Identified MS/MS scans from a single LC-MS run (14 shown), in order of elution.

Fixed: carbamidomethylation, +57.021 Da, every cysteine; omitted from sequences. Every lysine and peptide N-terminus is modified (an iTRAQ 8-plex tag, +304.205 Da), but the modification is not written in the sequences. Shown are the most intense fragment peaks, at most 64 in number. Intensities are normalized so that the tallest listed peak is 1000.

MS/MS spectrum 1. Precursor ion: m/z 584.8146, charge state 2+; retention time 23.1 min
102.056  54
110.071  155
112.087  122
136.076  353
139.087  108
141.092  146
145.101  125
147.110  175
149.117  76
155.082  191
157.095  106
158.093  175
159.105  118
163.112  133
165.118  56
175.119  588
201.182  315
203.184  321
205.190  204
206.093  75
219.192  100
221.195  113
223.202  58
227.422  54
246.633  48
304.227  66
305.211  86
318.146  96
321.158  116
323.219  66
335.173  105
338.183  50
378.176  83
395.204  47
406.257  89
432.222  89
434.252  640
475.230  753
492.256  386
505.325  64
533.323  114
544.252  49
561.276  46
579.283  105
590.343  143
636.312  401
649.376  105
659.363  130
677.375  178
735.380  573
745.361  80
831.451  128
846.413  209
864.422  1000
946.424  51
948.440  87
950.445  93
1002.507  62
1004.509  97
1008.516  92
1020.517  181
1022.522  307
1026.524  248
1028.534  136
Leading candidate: EVGSPGYR - secure
Explained intensity: 52%; Residues the ladder does not order: none
Explained peaks:
ion	m/z
E immonium	102.056
R-NH3 immonium	112.087
Y immonium	136.076
internal PG	155.082
internal VG	157.095
y1-NH3	158.093
y1	175.119
y4 2+	246.633
intact tag	305.211
internal PGY	318.146
y2-NH3	321.158
y2	338.183
y3-NH3	378.176
y3	395.204
a1	406.257
b1	434.252
y4-NH3	475.230
y4	492.256
a2	505.325
b2	533.323
y5-H2O	561.276
y5	579.283
b3	590.343
y6	636.312
b4-H2O	659.363
b4	677.375
y7	735.380
b6	831.451

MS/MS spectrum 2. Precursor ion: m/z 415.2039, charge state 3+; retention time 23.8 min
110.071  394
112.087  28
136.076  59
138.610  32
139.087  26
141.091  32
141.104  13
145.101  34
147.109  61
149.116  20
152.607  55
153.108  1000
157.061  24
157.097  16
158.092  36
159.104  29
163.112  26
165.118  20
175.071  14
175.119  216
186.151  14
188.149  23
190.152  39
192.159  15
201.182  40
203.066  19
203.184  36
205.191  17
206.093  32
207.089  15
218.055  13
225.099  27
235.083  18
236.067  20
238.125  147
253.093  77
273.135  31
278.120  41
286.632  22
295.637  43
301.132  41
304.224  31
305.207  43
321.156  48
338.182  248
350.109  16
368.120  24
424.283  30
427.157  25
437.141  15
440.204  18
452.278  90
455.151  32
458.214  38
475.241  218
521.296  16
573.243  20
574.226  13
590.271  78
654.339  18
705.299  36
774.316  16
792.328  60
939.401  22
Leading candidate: FSDDHYR - secure
Explained intensity: 53%; Residues the ladder does not order: none
Explained peaks:
ion	m/z
H immonium	110.071
R-NH3 immonium	112.087
Y immonium	136.076
y1-NH3	158.092
internal SD-CO	175.071
y1	175.119
internal SD	203.066
internal DH-CO	225.099
y3 2+	238.125
internal DH	253.093
internal HY-CO	273.135
y4-H2O 2+	286.632
y4 2+	295.637
internal HY	301.132
y2-NH3	321.156
y2	338.182
internal DDH	368.120
a1	424.283
b1	452.278
internal SDDH	455.151
y3-NH3	458.214
y3	475.241
y4-NH3	573.243
y4	590.271
b3	654.339
y5	705.299
y6-H2O	774.316
y6	792.328

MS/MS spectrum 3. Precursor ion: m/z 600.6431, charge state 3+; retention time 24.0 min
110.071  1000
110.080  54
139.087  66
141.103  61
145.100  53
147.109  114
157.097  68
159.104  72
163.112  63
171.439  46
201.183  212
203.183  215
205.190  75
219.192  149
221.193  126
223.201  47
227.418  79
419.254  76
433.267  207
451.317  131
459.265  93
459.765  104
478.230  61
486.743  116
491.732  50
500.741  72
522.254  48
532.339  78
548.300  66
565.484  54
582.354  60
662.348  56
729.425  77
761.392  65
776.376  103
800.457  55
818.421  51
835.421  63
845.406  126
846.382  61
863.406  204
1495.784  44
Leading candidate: NENNSHAFMK - secure
Explained intensity: 48%; Residues the ladder does not order: none
Explained peaks:
ion	m/z
H immonium	110.071
b1	419.254
y1	451.317
b6-H2O 2+	491.732
b6 2+	500.741
b2	548.300
y2	582.354
b3	662.348
y3	729.425
b4	776.376
y4	800.457
a5	835.421
b5-H2O	845.406
b5-NH3	846.382
b5	863.406

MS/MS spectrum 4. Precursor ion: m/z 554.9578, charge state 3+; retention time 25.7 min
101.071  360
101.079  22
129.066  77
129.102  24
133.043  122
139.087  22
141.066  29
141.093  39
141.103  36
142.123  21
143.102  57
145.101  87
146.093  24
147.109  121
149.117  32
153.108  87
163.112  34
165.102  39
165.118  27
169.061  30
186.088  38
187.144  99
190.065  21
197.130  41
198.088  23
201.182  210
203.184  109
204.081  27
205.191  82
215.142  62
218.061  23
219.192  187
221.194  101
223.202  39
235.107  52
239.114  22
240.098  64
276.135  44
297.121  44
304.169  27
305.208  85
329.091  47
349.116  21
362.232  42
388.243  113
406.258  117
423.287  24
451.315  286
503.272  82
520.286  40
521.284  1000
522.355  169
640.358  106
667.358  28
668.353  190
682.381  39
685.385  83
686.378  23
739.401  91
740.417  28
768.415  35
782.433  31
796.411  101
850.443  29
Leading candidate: TDFQQGCAK - secure
Explained intensity: 53%; Residues the ladder does not order: none
Explained peaks:
ion	m/z
Q immonium	101.071
C(cam) immonium	133.043
internal QG	186.088
internal FQ	276.135
intact tag	305.208
b1	406.258
y1	451.315
b2-H2O	503.272
b2	521.284
y2	522.355
a3	640.358
b3	668.353
y3	682.381
y4	739.401
a4	768.415
b4	796.411

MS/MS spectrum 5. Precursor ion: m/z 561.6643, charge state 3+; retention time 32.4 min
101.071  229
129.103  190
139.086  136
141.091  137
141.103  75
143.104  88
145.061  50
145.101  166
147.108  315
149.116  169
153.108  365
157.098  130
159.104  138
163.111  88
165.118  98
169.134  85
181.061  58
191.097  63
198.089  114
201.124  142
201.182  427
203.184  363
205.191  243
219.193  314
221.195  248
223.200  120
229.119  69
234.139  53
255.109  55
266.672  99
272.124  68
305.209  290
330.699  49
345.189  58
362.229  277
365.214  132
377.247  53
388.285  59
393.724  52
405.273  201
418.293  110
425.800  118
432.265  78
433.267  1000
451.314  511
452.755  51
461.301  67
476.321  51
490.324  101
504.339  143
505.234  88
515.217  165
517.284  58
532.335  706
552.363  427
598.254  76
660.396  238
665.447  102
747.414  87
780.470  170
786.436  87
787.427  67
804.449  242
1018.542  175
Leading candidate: GAVQSGVDLTK - secure
Explained intensity: 46%; Residues the ladder does not order: none
Explained peaks:
ion	m/z
Q immonium	101.071
internal GVD	272.124
intact tag	305.209
b1	362.229
a2	405.273
b2	433.267
y1	451.314
a3	504.339
b3	532.335
y2	552.363
b4	660.396
y3	665.447
b5	747.414
y4	780.470
b6-H2O	786.436
b6-NH3	787.427
b6	804.449
b8	1018.542

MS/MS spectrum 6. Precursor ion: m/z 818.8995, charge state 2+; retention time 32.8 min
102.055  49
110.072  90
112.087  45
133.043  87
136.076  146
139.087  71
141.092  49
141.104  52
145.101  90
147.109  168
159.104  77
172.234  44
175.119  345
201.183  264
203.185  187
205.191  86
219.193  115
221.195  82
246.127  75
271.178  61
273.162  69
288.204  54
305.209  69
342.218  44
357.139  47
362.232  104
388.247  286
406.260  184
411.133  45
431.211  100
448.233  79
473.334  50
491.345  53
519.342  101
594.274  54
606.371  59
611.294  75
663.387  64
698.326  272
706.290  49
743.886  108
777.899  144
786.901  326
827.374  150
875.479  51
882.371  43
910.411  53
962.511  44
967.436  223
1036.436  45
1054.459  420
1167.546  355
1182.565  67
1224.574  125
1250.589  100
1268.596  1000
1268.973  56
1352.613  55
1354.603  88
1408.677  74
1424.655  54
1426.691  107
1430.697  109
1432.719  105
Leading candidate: TLSGM[Oxidation]ESYCIR - secure
Explained intensity: 42%; Residues the ladder does not order: none
Explained peaks:
ion	m/z
E immonium	102.055
R-NH3 immonium	112.087
C(cam) immonium	133.043
Y immonium	136.076
y1	175.119
y2-NH3	271.178
y2	288.204
intact tag	305.209
b1	406.260
internal SYC	411.133
y3-NH3	431.211
y3	448.233
a2	491.345
b2	519.342
y4-NH3	594.274
b3	606.371
y4	611.294
b4	663.387
y5	698.326
parent-CH4SO 2+	786.901
y6	827.374
b6-CH4SO	875.479
y7-CH4SO	910.411
b7-CH4SO	962.511
y9-CH4SO	1054.459
y10-CH4SO	1167.546

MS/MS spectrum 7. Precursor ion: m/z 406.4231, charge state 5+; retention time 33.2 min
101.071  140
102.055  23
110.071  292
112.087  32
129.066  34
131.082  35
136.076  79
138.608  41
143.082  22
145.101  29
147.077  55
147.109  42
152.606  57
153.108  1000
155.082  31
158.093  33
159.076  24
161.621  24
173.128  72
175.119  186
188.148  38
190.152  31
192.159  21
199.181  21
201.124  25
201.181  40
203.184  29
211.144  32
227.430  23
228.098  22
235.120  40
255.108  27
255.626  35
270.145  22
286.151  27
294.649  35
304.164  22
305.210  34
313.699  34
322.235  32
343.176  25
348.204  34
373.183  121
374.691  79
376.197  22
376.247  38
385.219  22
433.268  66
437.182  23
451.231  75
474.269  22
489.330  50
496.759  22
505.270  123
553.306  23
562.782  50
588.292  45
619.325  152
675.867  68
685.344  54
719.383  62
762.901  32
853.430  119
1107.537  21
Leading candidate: QASSLIDRPAPHFER - secure
Explained intensity: 42%; Residues the ladder does not order: P9-A10
Explained peaks:
ion	m/z
Q immonium	101.071
E immonium	102.055
H immonium	110.071
R-NH3 immonium	112.087
y1-NH3	158.093
y1	175.119
y2-H2O	286.151
y4 2+	294.649
y2	304.164
intact tag	305.210
y5 2+	343.176
internal IDR	385.219
b1	433.268
y3	451.231
y8-NH3 2+	496.759
y8 2+	505.270
y9 2+	562.782
y4	588.292
y10 2+	619.325
y11 2+	675.867
y5	685.344
y12 2+	719.383
y13 2+	762.901
y7	853.430
y9-NH3	1107.537

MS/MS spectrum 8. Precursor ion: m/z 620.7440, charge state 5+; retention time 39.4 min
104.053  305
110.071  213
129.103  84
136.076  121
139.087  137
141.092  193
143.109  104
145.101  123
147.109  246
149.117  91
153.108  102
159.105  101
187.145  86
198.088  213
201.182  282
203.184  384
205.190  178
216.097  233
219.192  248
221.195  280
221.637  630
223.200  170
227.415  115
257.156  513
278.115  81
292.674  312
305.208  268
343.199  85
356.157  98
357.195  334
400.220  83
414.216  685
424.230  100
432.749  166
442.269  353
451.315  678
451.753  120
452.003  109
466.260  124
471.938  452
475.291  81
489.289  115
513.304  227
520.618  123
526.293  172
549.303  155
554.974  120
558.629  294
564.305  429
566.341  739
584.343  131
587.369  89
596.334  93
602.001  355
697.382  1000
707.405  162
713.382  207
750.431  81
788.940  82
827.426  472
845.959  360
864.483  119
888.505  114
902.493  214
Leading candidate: HAAENPGKYNILGTNTIMDK - secure
Explained intensity: 66%; Residues the ladder does not order: P6-K8, L12-I17
Explained peaks:
ion	m/z
M immonium	104.053
H immonium	110.071
Y immonium	136.076
internal TN-H2O	198.088
internal TN	216.097
b1 2+	221.637
b2 2+	257.156
b3 2+	292.674
intact tag	305.208
b4 2+	357.195
b5 2+	414.216
b1	442.269
y1	451.315
b8 3+	471.938
b2	513.304
b9 3+	526.293
b10 3+	564.305
y2	566.341
b3	584.343
b11 3+	602.001
y3	697.382
b8 2+	707.405
b4	713.382
b9 2+	788.940
b5	827.426
b10 2+	845.959
internal PGKYN	864.483
b11 2+	902.493

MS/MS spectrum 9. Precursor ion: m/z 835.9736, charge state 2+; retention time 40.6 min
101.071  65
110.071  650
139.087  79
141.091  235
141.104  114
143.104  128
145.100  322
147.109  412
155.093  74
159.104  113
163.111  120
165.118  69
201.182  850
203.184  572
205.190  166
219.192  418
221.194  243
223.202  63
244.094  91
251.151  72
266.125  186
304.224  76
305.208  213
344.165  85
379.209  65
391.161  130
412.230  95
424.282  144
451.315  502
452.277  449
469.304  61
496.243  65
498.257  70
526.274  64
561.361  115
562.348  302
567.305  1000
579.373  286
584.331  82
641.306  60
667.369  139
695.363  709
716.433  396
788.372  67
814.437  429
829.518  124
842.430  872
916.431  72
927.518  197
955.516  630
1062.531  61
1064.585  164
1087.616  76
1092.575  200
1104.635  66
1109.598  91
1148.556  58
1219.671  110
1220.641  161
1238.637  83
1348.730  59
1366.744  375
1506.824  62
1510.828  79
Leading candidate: FDQFLHQK - secure
Explained intensity: 59%; Residues the ladder does not order: none
Explained peaks:
ion	m/z
Q immonium	101.071
H immonium	110.071
internal DQ	244.094
internal LH	251.151
internal HQ	266.125
internal LHQ	379.209
internal DQF	391.161
a1	424.282
y1	451.315
b1	452.277
internal QFLH	526.274
y2-H2O	561.361
y2-NH3	562.348
b2	567.305
y2	579.373
a3	667.369
b3	695.363
y3	716.433
a4	814.437
y4	829.518
b4	842.430
a5	927.518
b5	955.516
a6	1064.585
y6-NH3	1087.616
b6	1092.575
y6	1104.635
y7	1219.671
b7	1220.641

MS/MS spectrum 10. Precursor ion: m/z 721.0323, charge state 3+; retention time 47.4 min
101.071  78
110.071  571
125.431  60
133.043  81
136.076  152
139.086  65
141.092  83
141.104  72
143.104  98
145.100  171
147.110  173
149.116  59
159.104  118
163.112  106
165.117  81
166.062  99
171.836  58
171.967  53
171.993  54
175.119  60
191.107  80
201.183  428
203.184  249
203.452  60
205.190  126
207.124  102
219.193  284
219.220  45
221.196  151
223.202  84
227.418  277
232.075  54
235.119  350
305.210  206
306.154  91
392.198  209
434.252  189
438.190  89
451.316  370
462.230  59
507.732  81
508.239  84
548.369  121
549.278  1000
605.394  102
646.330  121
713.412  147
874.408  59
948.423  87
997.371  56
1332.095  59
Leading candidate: EDPHACYATVFDK - secure
Explained intensity: 43%; Residues the ladder does not order: A5-C6, Y7-V10, F11-D12
Explained peaks:
ion	m/z
H immonium	110.071
C(cam) immonium	133.043
Y immonium	136.076
intact tag	305.210
internal PHA	306.154
b4 2+	392.198
b1	434.252
y1	451.316
b6 2+	507.732
b6 2+ isotope	508.239
b2	549.278
b3	646.330
y3	713.412

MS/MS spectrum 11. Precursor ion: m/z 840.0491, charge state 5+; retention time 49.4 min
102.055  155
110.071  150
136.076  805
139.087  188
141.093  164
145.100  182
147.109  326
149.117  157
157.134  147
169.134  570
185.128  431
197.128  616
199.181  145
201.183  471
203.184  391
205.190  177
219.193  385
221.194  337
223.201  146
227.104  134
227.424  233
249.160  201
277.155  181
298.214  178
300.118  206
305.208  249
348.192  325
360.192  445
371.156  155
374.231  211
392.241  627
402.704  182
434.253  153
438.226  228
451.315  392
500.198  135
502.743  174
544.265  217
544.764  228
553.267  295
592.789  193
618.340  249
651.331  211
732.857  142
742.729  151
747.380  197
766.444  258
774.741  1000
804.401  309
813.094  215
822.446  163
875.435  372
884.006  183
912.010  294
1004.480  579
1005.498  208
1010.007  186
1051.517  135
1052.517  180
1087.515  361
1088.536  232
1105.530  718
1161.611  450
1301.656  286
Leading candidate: SPEEGAETPVYLALLPSDAEGPHGEFVSEKK - probable
Explained intensity: 47%; Residues the ladder does not order: P2-E3, P9-V10, Y11-L15, P16-E20, G21-H23, G24-K30
Explained peaks:
ion	m/z
E immonium	102.055
H immonium	110.071
Y immonium	136.076
internal LAL	298.214
internal PSD	300.118
internal YLA	348.192
internal PVY	360.192
internal PSDA	371.156
b1	392.241
y1	451.315
internal PSDAE	500.198
b3	618.340
b4	747.380
y8 2+	766.444
y16 3+	774.741
b5	804.401
b6	875.435
y11 2+	912.010
b7	1004.480
b8-H2O	1087.515
b8	1105.530
y16 2+	1161.611
b10	1301.656

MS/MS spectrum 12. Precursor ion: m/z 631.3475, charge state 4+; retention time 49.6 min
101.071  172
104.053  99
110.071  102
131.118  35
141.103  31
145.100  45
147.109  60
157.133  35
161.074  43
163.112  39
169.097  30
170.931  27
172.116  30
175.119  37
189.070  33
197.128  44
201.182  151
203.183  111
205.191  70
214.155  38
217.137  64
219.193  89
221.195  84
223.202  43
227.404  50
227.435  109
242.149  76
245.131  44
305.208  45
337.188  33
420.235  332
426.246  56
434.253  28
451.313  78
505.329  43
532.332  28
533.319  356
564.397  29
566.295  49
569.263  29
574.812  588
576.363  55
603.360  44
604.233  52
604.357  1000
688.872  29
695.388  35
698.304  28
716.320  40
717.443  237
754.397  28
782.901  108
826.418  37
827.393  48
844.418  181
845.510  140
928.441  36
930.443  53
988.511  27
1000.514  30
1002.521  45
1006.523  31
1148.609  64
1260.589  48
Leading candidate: DLAIQLGMLDPAERDEK - secure
Explained intensity: 66%; Residues the ladder does not order: L9-D10, P11-E13, D15-E16
Explained peaks:
ion	m/z
Q immonium	101.071
M immonium	104.053
internal PA-CO	141.103
internal GM-CO	161.074
internal PA	169.097
internal GM	189.070
internal IQ-CO	214.155
internal ML-CO	217.137
internal IQ	242.149
internal ML	245.131
b1	420.235
y4 2+	426.246
y1	451.313
a2	505.329
b2	533.319
y7-NH3 2+	566.295
internal PAERD	569.263
y7 2+	574.812
a3	576.363
b3	604.357
y9 2+	688.872
y3	695.388
internal PAERDE	698.304
b4	717.443
y10 2+	754.397
y11 2+	782.901
b5	845.510
y7	1148.609

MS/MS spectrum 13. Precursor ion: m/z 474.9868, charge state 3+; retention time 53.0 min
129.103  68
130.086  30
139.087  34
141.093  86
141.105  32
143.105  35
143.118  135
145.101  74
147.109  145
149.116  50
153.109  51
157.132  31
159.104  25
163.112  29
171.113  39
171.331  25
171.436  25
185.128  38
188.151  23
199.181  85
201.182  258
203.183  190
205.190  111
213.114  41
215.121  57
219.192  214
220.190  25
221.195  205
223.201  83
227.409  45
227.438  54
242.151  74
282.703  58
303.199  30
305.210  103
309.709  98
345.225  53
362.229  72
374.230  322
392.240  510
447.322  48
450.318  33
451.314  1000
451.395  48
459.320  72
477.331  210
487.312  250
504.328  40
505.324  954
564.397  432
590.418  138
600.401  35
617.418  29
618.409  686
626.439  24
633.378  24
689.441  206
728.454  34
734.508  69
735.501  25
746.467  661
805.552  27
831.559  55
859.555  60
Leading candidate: SLLAGLLK - secure
Explained intensity: 65%; Residues the ladder does not order: none
Explained peaks:
ion	m/z
internal GL-CO	143.118
internal LA-CO	157.132
internal GL	171.113
internal LA	185.128
y2 2+	282.703
intact tag	305.210
b1	392.240
y1	451.314
a2	477.331
b2-H2O	487.312
b2	505.324
y2	564.397
a3	590.418
b3-H2O	600.401
b3	618.409
b4	689.441
b5-H2O	728.454
y4	734.508
b5	746.467
a6	831.559
b6	859.555

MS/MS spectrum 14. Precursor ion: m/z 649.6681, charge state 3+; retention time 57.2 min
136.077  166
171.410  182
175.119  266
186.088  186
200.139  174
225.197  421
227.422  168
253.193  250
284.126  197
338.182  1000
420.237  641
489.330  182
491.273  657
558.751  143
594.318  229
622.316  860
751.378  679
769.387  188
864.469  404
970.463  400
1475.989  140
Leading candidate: DAMFSNLIGQLDYR - secure
Explained intensity: 75%; Residues the ladder does not order: S5-N6, G9-D12
Explained peaks:
ion	m/z
Y immonium	136.077
y1	175.119
internal GQ	186.088
y2	338.182
b1	420.237
b2	491.273
a3	594.318
b3	622.316
y6	751.378
b4	769.387
y7	864.469
b6	970.463

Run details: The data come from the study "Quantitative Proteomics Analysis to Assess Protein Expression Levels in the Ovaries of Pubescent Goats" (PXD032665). organism=Capra hircus. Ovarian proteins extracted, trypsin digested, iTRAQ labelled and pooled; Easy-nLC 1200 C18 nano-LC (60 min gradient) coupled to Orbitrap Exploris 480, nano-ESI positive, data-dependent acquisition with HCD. Sample conditions: strain: Anhui white goat; material: ovary; itraq mix: prepubertal and pubertal ovaries. The protease used was trypsin.